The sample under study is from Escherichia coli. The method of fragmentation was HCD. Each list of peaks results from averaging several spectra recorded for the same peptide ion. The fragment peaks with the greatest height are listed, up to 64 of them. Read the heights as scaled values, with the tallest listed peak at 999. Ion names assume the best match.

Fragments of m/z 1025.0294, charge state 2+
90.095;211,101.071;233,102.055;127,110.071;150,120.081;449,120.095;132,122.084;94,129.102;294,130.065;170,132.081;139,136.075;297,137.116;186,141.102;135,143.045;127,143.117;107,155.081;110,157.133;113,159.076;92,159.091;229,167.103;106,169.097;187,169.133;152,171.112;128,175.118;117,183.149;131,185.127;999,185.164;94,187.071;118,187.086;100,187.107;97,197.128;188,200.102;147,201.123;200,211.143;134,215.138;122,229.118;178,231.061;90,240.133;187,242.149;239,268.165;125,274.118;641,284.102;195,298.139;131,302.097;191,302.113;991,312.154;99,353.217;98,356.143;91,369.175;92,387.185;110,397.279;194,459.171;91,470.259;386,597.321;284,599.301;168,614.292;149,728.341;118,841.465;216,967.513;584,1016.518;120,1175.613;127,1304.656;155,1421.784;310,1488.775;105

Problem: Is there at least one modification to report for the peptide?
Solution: Yes. Modification list: a heavy SILAC label on R11 and a heavy SILAC label on R17.

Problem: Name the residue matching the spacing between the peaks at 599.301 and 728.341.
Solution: Between the peaks lies a gap of 129.040, matching glutamate (E), for which the residue mass is 129.043.

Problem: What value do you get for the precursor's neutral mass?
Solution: First m/z − 1.00728, then × 2: 2048.044 Da.

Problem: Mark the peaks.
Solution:
185.13 → y1 +R(+10.01)
470.26 → y4 +GVE
599.30 → y5 +E
728.34 → y6 +E
597.32 → y10++
967.51 → y16++
302.11 → b2 +DW
614.29 → b5 +LQA
1488.78 → y13-H2O
284.10 → b2-H2O
274.12 → a2
1016.52 → parent-NH3++
159.08 → int. EG-CO
169.10 → int. SV-H2O
187.07 → int. EG
187.11 → int. SV
200.10 → int. QA
201.12 → int. VE-CO
229.12 → int. VE
242.15 → int. LQ
101.07 → imm Q
102.06 → imm E
159.09 → imm W

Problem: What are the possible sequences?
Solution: DWLQAIESVIR(+10.01)EEGVER(+10.01)
Posterior probability: 0.99
Also possible: nothing close

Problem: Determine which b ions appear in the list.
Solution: b2 and b5.